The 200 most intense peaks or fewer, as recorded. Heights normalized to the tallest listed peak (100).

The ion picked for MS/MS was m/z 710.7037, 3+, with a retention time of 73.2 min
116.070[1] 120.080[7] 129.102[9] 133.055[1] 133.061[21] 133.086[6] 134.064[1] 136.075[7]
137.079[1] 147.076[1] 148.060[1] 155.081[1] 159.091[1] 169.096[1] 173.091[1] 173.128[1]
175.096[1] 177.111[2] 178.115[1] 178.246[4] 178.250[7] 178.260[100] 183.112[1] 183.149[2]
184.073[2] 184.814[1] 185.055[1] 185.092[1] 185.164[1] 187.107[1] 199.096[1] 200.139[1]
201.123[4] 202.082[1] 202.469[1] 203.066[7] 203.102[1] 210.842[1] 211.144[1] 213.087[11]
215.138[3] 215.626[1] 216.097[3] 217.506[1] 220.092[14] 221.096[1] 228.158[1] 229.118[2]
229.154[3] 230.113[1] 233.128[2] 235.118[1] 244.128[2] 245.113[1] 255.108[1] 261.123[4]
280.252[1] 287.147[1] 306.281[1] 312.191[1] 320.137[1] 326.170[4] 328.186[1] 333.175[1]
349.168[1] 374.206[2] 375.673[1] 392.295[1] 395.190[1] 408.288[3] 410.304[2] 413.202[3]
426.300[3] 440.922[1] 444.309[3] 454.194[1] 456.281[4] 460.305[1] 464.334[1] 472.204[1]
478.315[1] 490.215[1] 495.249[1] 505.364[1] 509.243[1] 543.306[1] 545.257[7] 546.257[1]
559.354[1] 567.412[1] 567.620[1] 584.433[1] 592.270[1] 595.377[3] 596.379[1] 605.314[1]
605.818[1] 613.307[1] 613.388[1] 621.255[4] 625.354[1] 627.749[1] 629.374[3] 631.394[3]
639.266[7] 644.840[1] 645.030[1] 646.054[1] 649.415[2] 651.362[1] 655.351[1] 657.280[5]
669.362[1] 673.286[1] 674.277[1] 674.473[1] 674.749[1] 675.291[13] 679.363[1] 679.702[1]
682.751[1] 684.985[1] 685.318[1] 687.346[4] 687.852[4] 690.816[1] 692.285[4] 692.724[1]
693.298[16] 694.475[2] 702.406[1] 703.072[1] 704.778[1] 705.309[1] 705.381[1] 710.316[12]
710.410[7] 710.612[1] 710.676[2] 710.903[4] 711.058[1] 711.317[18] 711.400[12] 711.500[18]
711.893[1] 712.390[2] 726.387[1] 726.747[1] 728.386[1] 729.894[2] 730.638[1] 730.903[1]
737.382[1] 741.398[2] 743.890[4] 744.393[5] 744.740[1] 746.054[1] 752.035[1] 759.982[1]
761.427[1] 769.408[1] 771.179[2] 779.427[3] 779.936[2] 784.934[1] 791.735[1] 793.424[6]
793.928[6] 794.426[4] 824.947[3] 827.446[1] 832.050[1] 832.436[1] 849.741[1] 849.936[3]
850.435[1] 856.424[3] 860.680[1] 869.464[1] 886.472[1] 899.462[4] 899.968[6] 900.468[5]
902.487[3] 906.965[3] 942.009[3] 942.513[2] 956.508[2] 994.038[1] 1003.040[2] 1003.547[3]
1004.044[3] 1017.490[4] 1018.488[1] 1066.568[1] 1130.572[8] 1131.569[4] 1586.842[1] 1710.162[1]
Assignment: YPLPHM[Oxidation]YVIKDLVPDLSN (high, 99%)
Modifications: oxidation on M6
Molecular formula: C99H152N22O28S
Intensity explained: 24%
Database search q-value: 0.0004
Order not shown by the fragments: Y1-P2, P4-V8, K10-D11, P14-D15
Peak identities: y1 (133.061); y1 isotope (134.064); imm. Y (136.075); imm. Y isotope (137.079); y2-H2O (202.082); y2-NH3 (203.066); y2 (220.092); y2 isotope (221.096); a2 (233.128); b2 (261.123); internal-PDL (326.170); internal-DLV (328.186); y3 (333.175); b3 (374.206); internal-PDLS (413.202); internal-VIKD (456.281); b8++ (509.243); y5 (545.257); y5 isotope (546.257); y12-H2O++ (679.363); b11++ (687.346); b11++ isotope (687.852); b12++ (743.890); b12++ isotope (744.393); b13++ (793.424); b13++ isotope (793.928); b13++ 2nd isotope (794.426); b15++ (899.462); b15++ isotope (899.968); b15++ 2nd isotope (900.468); b8 (1017.490); b8 isotope (1018.488); b9-CH4SO (1066.568); b9 (1130.572); b9 isotope (1131.569)

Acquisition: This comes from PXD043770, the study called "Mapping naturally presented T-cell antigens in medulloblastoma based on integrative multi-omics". The sample analysed here came from Homo sapiens. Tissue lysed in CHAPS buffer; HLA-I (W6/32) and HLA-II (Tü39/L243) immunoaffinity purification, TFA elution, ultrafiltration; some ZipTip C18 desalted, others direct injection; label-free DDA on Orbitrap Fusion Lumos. Sample conditions: material: brain tumor tissue; clinical group: medulloblastoma; extract: HLA class II immunoprecipitation (Tü39 and L243). Which protease was used? None; the peptides were measured undigested. Fragmentation by HCD; spectra measured on Orbitrap Fusion Lumos.